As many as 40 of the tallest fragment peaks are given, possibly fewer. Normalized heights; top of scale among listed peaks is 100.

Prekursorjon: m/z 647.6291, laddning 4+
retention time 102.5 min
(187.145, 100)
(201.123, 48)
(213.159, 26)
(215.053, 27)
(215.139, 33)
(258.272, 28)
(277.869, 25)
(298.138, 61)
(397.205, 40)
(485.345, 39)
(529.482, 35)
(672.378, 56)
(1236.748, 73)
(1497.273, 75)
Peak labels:
a2	187.145
b2	215.139
int PAE	298.138
y4	485.345
y11	1236.748
Interpretation: TLVPAEVVSENVIPALELVEPIKK (uncertain, 60%); alternatively something unlisted (uncertain, 40%)
Neutral mass: 2586.487 Da

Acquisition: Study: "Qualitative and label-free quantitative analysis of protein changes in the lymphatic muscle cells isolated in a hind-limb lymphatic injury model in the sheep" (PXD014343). Organism: Ovis aries. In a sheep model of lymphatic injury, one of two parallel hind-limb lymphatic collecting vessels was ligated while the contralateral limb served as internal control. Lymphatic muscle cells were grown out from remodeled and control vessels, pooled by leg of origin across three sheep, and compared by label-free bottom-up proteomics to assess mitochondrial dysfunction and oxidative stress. The digestion used trypsin. Instrument: Q Exactive.